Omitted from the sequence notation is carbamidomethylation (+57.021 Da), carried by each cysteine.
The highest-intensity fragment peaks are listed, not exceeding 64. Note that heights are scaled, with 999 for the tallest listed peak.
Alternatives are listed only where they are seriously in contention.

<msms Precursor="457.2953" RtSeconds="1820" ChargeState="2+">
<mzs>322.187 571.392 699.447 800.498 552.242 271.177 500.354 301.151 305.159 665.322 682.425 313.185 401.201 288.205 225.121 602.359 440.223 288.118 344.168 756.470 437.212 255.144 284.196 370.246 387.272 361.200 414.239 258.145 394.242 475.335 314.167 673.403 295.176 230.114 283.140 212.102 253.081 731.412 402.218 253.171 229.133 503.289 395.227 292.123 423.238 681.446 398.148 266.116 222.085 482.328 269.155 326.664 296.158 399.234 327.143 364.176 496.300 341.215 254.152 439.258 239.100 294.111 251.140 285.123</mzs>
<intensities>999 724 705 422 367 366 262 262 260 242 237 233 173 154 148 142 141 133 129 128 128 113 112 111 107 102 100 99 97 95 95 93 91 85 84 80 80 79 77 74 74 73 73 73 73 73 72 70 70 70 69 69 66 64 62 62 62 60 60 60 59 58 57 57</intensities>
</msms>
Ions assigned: 571.392 = y5, 699.447 = y6, 800.498 = y7, 271.177 = y2-NH3, 500.354 = y4, 301.151 = internal TQA, 682.425 = y6-NH3, 313.185 = internal QAL, 288.205 = y2, 284.196 = internal ALV, 370.246 = y3-NH3, 387.272 = y3, 414.239 = b4, 283.140 = internal TQA-H2O
Call: ITQALVIR [firm]
Chemical formula: C41H76N12O11; Theoretical neutral mass: 912.5757 Da; Error: +0.4 ppm; Matched intensity: 40%; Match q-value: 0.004; Neutral mass: 912.576 Da

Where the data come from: The sample analysed here came from Arabidopsis thaliana. Experimental condition: extract: IgG bead affinity purification, in-gel tryptic digest. Digestion was done with trypsin. The instrument was maXis.